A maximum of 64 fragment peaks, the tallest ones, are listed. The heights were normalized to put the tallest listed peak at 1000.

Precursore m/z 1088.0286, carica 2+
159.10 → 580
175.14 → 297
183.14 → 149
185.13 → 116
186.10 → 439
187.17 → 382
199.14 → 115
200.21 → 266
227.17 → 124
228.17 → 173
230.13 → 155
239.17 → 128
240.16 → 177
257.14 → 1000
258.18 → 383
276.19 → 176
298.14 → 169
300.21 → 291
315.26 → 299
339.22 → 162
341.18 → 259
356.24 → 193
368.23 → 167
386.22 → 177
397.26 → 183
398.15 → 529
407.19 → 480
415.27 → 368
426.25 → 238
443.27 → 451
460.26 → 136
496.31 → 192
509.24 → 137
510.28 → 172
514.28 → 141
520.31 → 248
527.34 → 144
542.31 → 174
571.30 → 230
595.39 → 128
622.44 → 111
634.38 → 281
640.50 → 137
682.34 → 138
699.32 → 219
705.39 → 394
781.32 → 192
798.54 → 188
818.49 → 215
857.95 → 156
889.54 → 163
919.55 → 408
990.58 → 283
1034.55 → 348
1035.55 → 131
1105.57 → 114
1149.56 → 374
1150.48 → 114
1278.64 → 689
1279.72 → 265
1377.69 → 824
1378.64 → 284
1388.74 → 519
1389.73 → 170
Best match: ANAWQQVVEDDTLANIMTR - 0.99
PTMs: none; Intensity explained: 58%; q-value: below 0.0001; Residues the ladder does not order: A1-N2
Peak annotations: W immonium (159.10), y1 (175.14), b2 (186.10), b3-18 (239.17), b3-17 (240.16), b3 (257.14), y2 (276.19), y3 (407.19), a4 (415.27), b4-17 (426.25), b4 (443.27), y4 (520.31), b5 (571.30), y5 (634.38), b6-17 (682.34), b6 (699.32), y6 (705.39), b7-17 (781.32), b7 (798.54), y7 (818.49), y8 (919.55), y9 (1034.55), y9 13C (1035.55), y10 (1149.56), y10 13C (1150.48), y11 (1278.64), y11 13C (1279.72), y12 (1377.69), y12 13C (1378.64)

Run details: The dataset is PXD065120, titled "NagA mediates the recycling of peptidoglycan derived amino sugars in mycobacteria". Sample source (organism): Mycolicibacterium smegmatis. Sample conditions: material: whole cells; medium: Middlebrook 7H9; time: mid-exponential phase (OD600 0.8); genotype: nagA deletion mutant. The peptides come from proteins digested with trypsin. Data acquired on Orbitrap Fusion. Fragments were measured at unit resolution, so match them within 0.5 m/z.